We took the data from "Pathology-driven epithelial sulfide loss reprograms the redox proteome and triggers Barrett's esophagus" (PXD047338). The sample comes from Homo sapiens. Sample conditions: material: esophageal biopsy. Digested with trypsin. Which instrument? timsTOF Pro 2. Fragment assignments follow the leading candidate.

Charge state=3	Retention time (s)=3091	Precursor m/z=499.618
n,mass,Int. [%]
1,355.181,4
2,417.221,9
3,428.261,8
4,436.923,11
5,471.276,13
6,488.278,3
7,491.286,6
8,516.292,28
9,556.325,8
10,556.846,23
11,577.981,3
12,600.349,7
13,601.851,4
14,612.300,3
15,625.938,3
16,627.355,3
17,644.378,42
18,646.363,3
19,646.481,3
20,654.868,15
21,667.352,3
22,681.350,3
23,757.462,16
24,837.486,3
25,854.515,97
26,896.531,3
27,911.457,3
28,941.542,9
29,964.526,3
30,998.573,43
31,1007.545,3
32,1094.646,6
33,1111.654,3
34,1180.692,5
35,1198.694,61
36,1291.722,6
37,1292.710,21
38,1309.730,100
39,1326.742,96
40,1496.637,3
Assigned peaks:
m/z 417.221: y3
m/z 516.292: y4
m/z 644.378: y5
m/z 757.462: y6
m/z 854.515: y7
m/z 941.542: y8
m/z 471.276: y8 2+
m/z 998.573: y9
m/z 1111.654: y10
m/z 556.325: y10 2+
m/z 1198.694: y11
m/z 1326.742: y12
m/z 491.286: b10 2+
m/z 627.355: y5-NH3
m/z 837.486: y7-NH3
m/z 1180.692: y11-H2O
m/z 1309.730: y12-NH3
m/z 654.868: y12-H2O 2+
m/z 964.526: b10-NH3
Candidates:
* GIQSLGSPIKVNQR [secure, 99%]
From protein: Sciellin (SCEL, O95171)
Location: 306-319
Taxon: Homo sapiens
Order not fixed by the main ion series: G1-I2, N12-R14